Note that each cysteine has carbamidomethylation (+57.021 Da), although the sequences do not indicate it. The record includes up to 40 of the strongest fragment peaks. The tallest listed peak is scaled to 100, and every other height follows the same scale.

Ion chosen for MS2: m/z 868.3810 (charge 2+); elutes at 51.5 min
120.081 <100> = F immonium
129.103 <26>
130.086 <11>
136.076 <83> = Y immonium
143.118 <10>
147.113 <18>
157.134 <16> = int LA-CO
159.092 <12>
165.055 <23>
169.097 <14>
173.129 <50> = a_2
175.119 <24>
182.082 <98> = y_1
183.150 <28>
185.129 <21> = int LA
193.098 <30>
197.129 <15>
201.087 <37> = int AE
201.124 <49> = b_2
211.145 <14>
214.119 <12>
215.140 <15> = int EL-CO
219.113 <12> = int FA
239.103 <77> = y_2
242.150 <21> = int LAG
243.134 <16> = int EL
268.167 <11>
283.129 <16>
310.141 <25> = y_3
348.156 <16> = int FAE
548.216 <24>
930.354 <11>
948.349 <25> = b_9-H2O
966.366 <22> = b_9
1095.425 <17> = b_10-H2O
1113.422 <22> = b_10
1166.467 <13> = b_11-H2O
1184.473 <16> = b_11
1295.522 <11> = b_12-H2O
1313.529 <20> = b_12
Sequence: SLADEM(ox)DSTFAELAGY
Probability correct: 99%
PTMs: oxidation on M6 | Molecular formula: C74H110N16O30S | Cleavages seen: 8 of 15 | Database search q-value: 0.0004 | Measured neutral mass: 1734.747 Da | Residues whose order the peaks leave open: S1-L2, A3-T9

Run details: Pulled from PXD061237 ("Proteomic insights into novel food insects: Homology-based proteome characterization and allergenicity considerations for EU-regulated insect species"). The proteins were cleaved with trypsin. Spectra from Q Exactive HF.